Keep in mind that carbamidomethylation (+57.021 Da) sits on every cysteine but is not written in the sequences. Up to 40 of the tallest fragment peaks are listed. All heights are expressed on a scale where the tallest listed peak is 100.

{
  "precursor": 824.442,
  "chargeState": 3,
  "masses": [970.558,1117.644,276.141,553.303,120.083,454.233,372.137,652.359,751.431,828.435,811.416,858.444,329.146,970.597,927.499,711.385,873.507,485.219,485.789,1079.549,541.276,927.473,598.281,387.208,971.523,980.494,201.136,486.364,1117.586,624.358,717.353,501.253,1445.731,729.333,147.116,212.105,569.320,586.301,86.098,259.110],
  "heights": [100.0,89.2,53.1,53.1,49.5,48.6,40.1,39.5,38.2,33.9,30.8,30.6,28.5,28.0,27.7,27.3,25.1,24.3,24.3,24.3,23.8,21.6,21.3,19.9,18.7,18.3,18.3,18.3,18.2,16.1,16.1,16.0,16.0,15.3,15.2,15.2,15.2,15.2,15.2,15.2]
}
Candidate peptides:
* FQPLDQVVVDNVFPNCILLLK [fairly high]
Theoretical neutral mass: 2470.3294 Da
Backbone bonds with an ion: 6 of 20
Species: Homo sapiens
Precursor neutral mass: 2470.304 Da
Residues the ladder does not order: F1-V7, V9-V12, N15-I17, L18-K21
What each peak is:
* 486.36 = y4
* 873.51 = y7
* 970.56 = y8
* 485.79 = y8++
* 1117.64 = y9
* 828.44 = b7
* 927.50 = b8
* 259.11 = b2-NH3
* 329.15 = int VDN
* 387.21 = int CIL
* 485.22 = int PNCI
* 711.39 = int PNCILL
* 86.10 = Imm-L/I
* 120.08 = Imm-F

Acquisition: Sample species: Homo sapiens. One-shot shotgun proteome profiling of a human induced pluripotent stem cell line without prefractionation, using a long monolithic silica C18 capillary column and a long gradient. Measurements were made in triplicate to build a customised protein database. Sample details: strain: 201B7 induced pluripotent stem cell line (passage 32); material: cell lysate tryptic digest. The proteins underwent trypsin digestion. Instrument for these spectra: TripleTOF 5600.